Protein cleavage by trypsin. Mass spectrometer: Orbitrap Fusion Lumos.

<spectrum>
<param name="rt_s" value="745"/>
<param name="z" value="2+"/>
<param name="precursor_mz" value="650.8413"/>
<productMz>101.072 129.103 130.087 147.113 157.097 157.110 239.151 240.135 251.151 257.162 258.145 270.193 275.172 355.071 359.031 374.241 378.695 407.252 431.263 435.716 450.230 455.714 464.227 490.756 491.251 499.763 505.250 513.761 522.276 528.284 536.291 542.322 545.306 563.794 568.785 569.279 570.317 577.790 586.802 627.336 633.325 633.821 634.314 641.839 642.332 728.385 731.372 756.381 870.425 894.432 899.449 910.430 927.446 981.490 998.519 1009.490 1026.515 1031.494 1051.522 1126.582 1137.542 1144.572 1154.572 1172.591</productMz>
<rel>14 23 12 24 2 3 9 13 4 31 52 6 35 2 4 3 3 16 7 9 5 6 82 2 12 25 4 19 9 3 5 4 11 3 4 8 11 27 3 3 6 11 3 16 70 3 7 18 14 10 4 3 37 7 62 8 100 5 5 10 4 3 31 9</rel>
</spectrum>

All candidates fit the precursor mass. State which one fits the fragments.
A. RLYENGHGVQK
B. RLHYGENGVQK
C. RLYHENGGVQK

The answer is B. Matched fragment ions of the b and y series: 15 for A, 23 for B and 17 for C.

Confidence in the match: secure
Peak assignments: 101.072 is Imm-Q | 129.103 is y(1)-H2O | 130.087 is y(1)-NH3 | 147.113 is y(1) | 157.097 is internal GV | 251.151 is internal LH | 257.162 is y(2)-H2O | 258.145 is y(2)-NH3 | 270.193 is b(2) | 275.172 is y(2) | 374.241 is y(3) | 378.695 is b(6)++ | 407.252 is b(3) | 431.263 is y(4) | 435.716 is b(7)++ | 455.714 is b(8)-NH3++ | 464.227 is b(8)++ | 505.250 is b(9)-NH3++ | 513.761 is b(9)++ | 528.284 is y(5)-NH3 | 542.322 is a(4) | 545.306 is y(5) | 568.785 is b(10)-H2O++ | 569.279 is b(10)-NH3++ | 570.317 is b(4) | 577.790 is b(10)++ | 627.336 is b(5) | 641.839 is precursor-H2O++ | 642.332 is precursor-NH3++ | 728.385 is a(6) | 731.372 is y(7) | 756.381 is b(6) | 870.425 is b(7) | 894.432 is y(8) | 899.449 is a(8) | 927.446 is b(8) | 998.519 is a(9) | 1009.490 is b(9)-NH3 | 1026.515 is b(9) | 1031.494 is y(9) | 1126.582 is a(10) | 1137.542 is b(10)-NH3 | 1144.572 is y(10) | 1154.572 is b(10)